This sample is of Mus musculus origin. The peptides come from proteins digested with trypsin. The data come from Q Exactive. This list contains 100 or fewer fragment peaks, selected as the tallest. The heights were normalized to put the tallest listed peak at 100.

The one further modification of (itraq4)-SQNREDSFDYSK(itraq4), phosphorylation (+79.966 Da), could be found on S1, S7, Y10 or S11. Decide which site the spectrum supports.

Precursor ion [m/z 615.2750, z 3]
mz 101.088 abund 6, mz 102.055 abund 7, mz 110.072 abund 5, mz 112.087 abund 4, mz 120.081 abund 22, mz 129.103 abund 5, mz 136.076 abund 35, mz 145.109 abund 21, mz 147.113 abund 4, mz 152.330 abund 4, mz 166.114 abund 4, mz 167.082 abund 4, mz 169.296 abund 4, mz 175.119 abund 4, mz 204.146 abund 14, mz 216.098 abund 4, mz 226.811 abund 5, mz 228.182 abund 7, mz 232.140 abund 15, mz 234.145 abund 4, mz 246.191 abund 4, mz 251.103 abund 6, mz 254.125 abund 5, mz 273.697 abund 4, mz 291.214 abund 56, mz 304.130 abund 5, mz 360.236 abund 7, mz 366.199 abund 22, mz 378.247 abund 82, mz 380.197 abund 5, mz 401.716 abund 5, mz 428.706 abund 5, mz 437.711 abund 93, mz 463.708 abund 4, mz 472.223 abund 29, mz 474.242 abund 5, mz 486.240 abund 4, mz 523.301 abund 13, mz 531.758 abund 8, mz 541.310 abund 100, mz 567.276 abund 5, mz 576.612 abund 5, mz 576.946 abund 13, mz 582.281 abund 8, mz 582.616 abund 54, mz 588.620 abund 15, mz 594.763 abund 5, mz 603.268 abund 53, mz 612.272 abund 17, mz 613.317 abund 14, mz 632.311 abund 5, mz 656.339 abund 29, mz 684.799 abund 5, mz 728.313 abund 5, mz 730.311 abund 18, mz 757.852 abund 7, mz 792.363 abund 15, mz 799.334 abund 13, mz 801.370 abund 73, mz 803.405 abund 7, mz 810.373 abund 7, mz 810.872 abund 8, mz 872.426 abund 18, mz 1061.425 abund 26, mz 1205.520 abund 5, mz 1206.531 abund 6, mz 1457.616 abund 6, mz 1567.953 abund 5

The modification is placed on S7, which gives (itraq4)-SQNREDS(ph)FDYSK(itraq4). A modification at S7 accounts for y3 at 541.310, y4 at 656.339 and y5 at 803.405, whereas one at Y10 does not. It is S7, and not S11, that fits y2 at 378.247, y3 at 541.310 and y4 at 656.339. The evidence from b1 at 232.140, b5++ at 380.197 and b6++ at 437.711 fits S7 and not S1.

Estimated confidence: 99%
Identified fragments:
* 541.31 = y3
* 437.71 = b6++
* 378.25 = y2
* 291.21 = y1
* 582.62 = p-H3PO4+++
* 603.27 = b9-H3PO4++
* 136.08 = Imm-Y
* 472.22 = b7-H3PO4++
* 656.34 = y4
* 120.08 = Imm-F
* 145.11 = whole tag
* 872.43 = y6-H3PO4
* 232.14 = b1
* 613.32 = b4-NH3
* 204.15 = a1
* 523.30 = y3-H2O
* 102.06 = Imm-E
* 360.24 = y2-H2O
* 757.85 = y11-H3PO4++
* 803.41 = y5
* 1206.53 = b9-H3PO4 iso1
* 251.10 = YS internal
* 1205.52 = b9-H3PO4
* 728.31 = b11-H3PO4++
* 684.80 = b10-H3PO4++
* 380.20 = b5++
* 474.24 = b3
* 428.71 = b6-H2O++
* 112.09 = Imm-R-NH3